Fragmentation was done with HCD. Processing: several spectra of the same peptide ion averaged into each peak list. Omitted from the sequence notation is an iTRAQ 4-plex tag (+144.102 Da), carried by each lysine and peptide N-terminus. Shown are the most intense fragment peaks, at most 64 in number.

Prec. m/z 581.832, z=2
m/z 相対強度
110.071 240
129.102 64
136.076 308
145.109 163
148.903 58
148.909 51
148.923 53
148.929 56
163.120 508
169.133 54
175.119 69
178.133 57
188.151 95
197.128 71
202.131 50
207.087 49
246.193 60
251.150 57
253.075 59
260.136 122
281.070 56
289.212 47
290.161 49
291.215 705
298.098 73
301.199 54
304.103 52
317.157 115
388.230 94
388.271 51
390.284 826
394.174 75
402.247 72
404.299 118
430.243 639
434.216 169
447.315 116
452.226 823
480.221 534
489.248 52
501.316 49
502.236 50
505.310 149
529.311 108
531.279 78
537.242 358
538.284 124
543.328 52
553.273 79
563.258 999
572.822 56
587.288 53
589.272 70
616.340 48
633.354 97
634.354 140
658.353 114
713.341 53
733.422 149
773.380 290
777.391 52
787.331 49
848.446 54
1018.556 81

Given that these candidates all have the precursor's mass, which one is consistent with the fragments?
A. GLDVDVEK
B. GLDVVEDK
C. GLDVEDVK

Choice C (GLDVEDVK).

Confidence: 99%
Peaks accounted for:
  145.109 intact tag
  202.131 b1
  291.215 y1
  390.284 y2
  402.247 a3
  430.243 b3
  501.316 a4
  505.310 y3
  529.311 b4
  572.822 p-H2O²⁺
  616.340 y4-H2O
  634.354 y4
  658.353 b5
  733.422 y5
  773.380 b6
  848.446 y6